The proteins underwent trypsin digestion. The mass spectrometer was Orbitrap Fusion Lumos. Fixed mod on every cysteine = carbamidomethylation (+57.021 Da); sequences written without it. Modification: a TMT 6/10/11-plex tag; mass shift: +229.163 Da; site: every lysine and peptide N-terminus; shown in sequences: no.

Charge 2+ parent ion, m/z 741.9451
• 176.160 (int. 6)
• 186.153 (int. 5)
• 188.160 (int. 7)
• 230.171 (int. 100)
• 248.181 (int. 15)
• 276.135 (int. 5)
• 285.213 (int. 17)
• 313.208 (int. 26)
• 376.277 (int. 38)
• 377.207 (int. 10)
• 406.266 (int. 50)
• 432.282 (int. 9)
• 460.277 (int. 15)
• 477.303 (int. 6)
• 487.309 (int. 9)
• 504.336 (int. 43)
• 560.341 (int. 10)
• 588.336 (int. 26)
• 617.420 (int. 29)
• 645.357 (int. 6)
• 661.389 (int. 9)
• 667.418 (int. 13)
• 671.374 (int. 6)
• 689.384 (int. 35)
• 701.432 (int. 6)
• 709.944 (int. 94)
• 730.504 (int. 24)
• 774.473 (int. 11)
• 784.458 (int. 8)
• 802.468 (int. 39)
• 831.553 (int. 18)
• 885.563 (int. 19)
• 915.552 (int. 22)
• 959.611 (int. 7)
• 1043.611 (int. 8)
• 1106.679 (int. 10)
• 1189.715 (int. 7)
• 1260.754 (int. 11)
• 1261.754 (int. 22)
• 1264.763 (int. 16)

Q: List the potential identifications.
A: M[+15.9949]FQTLIQK
How sure: 99%
Could also be: none

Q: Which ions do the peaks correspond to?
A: 376.28 = y_1, 504.34 = y_2, 617.42 = y_3, 730.50 = y_4, 831.55 = y_5, 959.61 = y_6, 1106.68 = y_7, 377.21 = b_1, 487.31 = y_2-NH3, 460.28 = b_2-CH4SO, 588.34 = b_3-CH4SO, 689.38 = b_4-CH4SO, 802.47 = b_5-CH4SO, 915.55 = b_6-CH4SO, 1043.61 = b_7-CH4SO, 709.94 = precursor-CH4SO++, 230.17 = cleaved tag

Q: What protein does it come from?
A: ATP synthase F(0) complex subunit j, mitochondrial (Atp5mj, P56379), residues 1 to 8.

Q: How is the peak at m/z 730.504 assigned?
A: The peak at m/z 730.504 is assigned to y_4, which represents the last 4 residues (LIQK), charge 1+.

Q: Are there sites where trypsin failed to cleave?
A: It has none.

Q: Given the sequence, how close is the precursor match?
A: The mass error is +5.0 ppm, as the calculated m/z is 741.9414.